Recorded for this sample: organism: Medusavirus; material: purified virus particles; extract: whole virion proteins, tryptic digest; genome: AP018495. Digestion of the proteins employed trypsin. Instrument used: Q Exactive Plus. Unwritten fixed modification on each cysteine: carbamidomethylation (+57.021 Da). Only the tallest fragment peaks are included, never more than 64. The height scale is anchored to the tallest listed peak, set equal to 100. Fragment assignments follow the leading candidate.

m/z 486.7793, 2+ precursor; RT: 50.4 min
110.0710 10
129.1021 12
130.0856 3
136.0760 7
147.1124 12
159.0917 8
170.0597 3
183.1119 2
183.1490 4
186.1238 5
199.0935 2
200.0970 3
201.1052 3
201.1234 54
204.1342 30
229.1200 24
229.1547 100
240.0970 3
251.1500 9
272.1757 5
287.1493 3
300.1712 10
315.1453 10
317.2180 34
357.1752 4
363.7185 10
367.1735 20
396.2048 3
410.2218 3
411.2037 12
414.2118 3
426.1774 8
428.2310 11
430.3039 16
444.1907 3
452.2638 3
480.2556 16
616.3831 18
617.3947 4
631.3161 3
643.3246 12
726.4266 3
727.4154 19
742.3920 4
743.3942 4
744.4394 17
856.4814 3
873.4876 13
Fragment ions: {"129.1021": "y1-H2O", "130.0856": "y1-NH3", "147.1124": "y1", "159.0917": "immonium W", "186.1238": "y2-H2O", "201.1234": "a2", "204.1342": "y2", "229.1200": "b2", "272.1757": "int WI-CO", "287.1493": "int QW-CO", "300.1712": "int WI", "315.1453": "int QW", "317.2180": "y3", "357.1752": "b3", "426.1774": "int EQW-H2O", "428.2310": "int QWI", "430.3039": "y4", "444.1907": "int EQW", "616.3831": "y5", "727.4154": "y6-NH3", "744.4394": "y6", "873.4876": "y7"}
Shortlist:
1) VEQWILGK (confidence 99%)
Mods: none
Formula: C46H73N11O12
Theoretical neutral mass: 971.5440 Da
Mass error: +0.0 ppm
Explained intensity: 56%
Backbone bonds with an ion: 7 of 7
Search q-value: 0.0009
Precursor neutral mass: 971.544 Da
Order not fixed by the main ion series: none